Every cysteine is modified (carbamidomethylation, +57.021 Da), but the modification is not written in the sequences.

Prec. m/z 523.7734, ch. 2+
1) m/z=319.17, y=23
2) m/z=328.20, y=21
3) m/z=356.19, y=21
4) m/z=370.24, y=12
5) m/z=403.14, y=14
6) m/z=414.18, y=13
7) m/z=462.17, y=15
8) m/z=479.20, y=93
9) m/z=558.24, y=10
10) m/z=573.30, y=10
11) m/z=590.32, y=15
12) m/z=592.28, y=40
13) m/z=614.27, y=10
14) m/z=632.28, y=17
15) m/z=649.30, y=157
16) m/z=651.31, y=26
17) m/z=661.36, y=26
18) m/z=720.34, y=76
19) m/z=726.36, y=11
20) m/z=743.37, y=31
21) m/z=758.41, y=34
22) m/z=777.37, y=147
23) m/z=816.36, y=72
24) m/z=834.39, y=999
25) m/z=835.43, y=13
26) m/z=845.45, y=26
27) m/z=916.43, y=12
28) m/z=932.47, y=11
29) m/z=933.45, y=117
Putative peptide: LVGGAGLCSGR
Certainty: near certain
Also possible: none
PTMs: only the fixed ones
Share of listed intensity explained: 82%
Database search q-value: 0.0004
Measured neutral mass: 1045.532 Da
Ions assigned: 319.17 is y3, 479.20 is y4, 592.28 is y5, 649.30 is y6, 720.34 is y7, 777.37 is y8, 834.39 is y9, 933.45 is y10, 462.17 is y4-NH3, 632.28 is y6-NH3, 916.43 is y10-NH3
Looks chimeric with: LSSPATLNSR, 2+, precursor 523.28. Ions: 590.32 is y5, 661.36 is y6, 758.41 is y7, 845.45 is y8

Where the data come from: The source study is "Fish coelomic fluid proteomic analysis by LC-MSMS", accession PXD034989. Peptides were produced with trypsin as the protease. Instrument for these spectra: timsTOF Pro.